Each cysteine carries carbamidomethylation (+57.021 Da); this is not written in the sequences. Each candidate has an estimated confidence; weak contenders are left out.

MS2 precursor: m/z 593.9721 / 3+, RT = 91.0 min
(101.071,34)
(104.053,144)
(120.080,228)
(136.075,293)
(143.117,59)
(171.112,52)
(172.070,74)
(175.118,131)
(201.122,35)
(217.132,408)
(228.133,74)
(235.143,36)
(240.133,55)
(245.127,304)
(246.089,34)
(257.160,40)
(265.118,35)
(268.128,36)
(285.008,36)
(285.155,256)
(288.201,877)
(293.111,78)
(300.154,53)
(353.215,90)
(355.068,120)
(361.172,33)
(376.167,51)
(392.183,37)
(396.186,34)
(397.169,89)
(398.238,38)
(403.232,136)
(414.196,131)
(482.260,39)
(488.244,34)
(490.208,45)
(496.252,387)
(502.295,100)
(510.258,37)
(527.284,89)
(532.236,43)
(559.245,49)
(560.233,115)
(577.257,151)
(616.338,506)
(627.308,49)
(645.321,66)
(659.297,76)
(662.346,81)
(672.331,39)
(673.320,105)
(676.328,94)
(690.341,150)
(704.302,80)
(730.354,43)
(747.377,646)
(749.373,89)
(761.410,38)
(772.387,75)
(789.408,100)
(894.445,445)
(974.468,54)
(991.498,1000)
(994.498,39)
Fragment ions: immonium M 104.053, immonium F 120.080, immonium Y 136.075, internal GI-CO 143.117, internal GI 171.112, internal NG 172.070, y1 175.118, internal PF-CO 217.132, b2 228.133, internal PF 245.127, internal MN 246.089, a3 257.160, internal EY-CO 265.118, b3-NH3 268.128, b3 285.155, y2 288.201, internal EY 293.111, internal GIE 300.154, internal PFM 376.167, b4 398.238, y3 403.232, internal NGIE 414.196, internal PFMN 490.208, y8^2 496.252, y4 502.295, b5-NH3 510.258, b5 527.284, y5 616.338, a6 662.346, b6-H2O 672.331, b6-NH3 673.320, b6 690.341, internal PFMNVD 704.302, y6-NH3 730.354, y6 747.377, a7 761.410, b7-NH3 772.387, b7 789.408, y7 894.445, y8-NH3 974.468, y8 991.498
Assignment: INGIEYVPFMNVDLR
Probability: 99%
Modifications: none
Calculated monoisotopic mass: 1778.9025 Da
Bonds covered: 13 of 14

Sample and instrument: The sample under study is from Homo sapiens. Recorded for this sample: extract: whole proteome; method: triplex SILAC (light/medium/heavy), basic reversed-phase fractionation, Q Exactive; silac mix: light lenalidomide 1 uM, medium lenalidomide 10 uM, heavy DMSO; fraction: 23. Protein digestion was performed with trypsin. Fragmentation | HCD.